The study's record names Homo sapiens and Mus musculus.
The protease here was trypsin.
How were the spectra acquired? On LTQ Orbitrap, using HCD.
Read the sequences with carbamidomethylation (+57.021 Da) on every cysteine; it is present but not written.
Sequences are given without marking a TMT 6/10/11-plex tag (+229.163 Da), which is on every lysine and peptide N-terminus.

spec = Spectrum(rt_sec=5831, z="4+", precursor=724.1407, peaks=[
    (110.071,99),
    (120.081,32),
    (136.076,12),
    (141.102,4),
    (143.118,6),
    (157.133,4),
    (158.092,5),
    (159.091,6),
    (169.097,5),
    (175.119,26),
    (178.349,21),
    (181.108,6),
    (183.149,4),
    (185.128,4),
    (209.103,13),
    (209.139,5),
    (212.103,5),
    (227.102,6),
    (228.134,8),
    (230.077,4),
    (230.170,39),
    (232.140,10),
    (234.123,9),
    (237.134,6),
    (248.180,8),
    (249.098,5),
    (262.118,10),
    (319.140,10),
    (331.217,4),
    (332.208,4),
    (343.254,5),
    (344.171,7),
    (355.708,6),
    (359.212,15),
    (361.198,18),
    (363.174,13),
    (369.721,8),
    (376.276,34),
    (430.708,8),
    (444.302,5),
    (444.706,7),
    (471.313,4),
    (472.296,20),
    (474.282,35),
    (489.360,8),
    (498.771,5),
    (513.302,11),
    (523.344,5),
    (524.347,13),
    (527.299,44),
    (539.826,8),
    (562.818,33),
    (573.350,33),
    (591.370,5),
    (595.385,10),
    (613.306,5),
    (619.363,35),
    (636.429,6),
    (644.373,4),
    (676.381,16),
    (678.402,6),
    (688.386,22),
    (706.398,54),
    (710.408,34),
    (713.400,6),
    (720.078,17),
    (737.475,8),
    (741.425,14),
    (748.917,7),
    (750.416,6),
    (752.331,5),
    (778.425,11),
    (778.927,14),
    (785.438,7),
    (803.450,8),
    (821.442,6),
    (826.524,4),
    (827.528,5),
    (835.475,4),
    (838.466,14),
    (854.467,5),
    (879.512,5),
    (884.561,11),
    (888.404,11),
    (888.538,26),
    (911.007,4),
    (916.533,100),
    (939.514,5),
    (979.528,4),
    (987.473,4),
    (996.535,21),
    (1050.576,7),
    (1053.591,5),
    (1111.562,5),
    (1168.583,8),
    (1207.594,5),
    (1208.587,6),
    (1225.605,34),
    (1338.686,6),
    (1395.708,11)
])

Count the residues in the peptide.
24 amino acid residues.

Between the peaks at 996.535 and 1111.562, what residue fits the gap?
The residue matching the gap of 115.027 is aspartate (D), residue mass 115.027.

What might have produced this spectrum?
1. ELFSPLHALNFGIGGDGTQHVLWR | 90%

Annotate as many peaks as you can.
175.119 (y1); 361.198 (y2); 474.282 (y3); 573.350 (y4); 710.408 (y5); 355.708 (y5++); 838.466 (y6); 939.514 (y7); 996.535 (y8); 498.771 (y8++); 1111.562 (y9); 1168.583 (y10); 1225.605 (y11); 613.306 (y11++); 1338.686 (y12); 1395.708 (y13); 359.212 (b1); 472.296 (b2); 619.363 (b3); 706.398 (b4); 803.450 (b5); 916.533 (b6); 1053.591 (b7); 527.299 (b7++); 562.818 (b8++); 676.381 (b10++); 778.425 (b12++); 158.092 (y1-NH3); 344.171 (y2-NH3); 821.442 (y6-NH3); 1207.594 (y11-H2O); 1208.587 (y11-NH3); 688.386 (b4-H2O); 785.438 (b5-H2O); 854.467 (b14-H2O++); 331.217 (a1); 444.302 (a2); 591.370 (a3); 678.402 (a4); 888.538 (a6); 157.133 (internal AL-CO); 181.108 (internal HA-CO); 185.128 (internal AL); 209.103 (internal HA); 209.139 (internal HV-CO); 228.134 (internal LN); 230.077 (internal GGD); 234.123 (internal NF-CO); 237.134 (internal HV); 262.118 (internal NF); 319.140 (internal NFG); 110.071 (immonium H); 120.081 (immonium F); 159.091 (immonium W); 230.170 (cleaved tag); 778.927 (b12++ M+1)